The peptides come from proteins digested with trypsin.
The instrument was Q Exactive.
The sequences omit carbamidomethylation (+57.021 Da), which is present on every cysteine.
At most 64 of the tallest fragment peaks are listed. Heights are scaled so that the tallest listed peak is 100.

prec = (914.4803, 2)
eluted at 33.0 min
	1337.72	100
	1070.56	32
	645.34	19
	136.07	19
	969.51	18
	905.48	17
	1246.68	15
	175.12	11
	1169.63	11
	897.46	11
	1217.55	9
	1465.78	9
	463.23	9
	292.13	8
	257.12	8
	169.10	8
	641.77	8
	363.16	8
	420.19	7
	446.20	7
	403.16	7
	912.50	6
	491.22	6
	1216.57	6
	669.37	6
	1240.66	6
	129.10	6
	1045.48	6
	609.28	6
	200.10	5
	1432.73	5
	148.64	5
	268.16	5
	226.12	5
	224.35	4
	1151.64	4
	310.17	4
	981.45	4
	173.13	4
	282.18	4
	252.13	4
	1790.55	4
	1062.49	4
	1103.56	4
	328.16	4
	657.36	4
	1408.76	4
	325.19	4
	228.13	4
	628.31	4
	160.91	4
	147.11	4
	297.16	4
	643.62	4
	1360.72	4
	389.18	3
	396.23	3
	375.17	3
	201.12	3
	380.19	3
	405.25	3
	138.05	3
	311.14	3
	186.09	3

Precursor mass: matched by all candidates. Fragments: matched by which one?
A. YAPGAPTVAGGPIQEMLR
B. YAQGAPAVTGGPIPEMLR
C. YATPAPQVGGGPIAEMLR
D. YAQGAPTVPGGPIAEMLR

B; YAQGAPAVTGGPIPEMLR. Matched b and y ions: 2 for A, 14 for B, 1 for C and 9 for D.

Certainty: 90%
Fragment assignments: y13 = 1337.72; y10 = 1070.56; y5 = 645.34; Y immonium = 136.07; y9 = 969.51; parent-H2O(2+) = 905.48; y1 = 175.12; y11 = 1169.63; y15 = 1465.78; a5 = 463.23; internal AQG = 257.12; internal AP = 169.10; b3 = 363.16; b4 = 420.19; b4-NH3 = 403.16; y8 = 912.50; b5 = 491.22; y13(2+) = 669.37; y12 = 1240.66; internal AQ = 200.10; internal PAV = 268.16; internal GAP = 226.12; internal VT-CO = 173.13; internal AQGA = 328.16; y14 = 1408.76; internal GGPI = 325.19; y5-NH3 = 628.31; internal GAPA = 297.16; internal VT = 201.12; internal QG = 186.09